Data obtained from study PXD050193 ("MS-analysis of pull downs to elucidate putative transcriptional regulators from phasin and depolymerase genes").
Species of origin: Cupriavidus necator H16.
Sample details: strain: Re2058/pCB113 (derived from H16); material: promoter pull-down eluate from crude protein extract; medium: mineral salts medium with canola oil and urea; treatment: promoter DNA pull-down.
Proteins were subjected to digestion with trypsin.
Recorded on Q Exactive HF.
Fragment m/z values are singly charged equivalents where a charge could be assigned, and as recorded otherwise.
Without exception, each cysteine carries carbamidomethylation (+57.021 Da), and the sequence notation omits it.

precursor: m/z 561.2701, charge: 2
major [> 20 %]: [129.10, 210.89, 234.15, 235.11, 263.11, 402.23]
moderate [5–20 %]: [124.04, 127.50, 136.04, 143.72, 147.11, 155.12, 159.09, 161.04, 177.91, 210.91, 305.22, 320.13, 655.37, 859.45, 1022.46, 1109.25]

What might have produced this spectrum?
VM[+31.9898]GM[+15.9949]GPVPASK
Est. probability: 90%

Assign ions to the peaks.
147.11 = y1 +K, 234.15 = y2 +S, 402.23 = y4 +PA, 655.37 = y7 +GPV, 1022.46 = y10 +M[+31.9898]GM[+15.9949], 263.11 = b2 +VM[+31.9898], 320.13 = b3 +G, 129.10 = y1-H2O, 235.11 = a2

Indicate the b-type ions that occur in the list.
b2 and b3.

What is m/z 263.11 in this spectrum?
mz=263.11; ion=b2; description=the first 2 residues (VM), charge 1+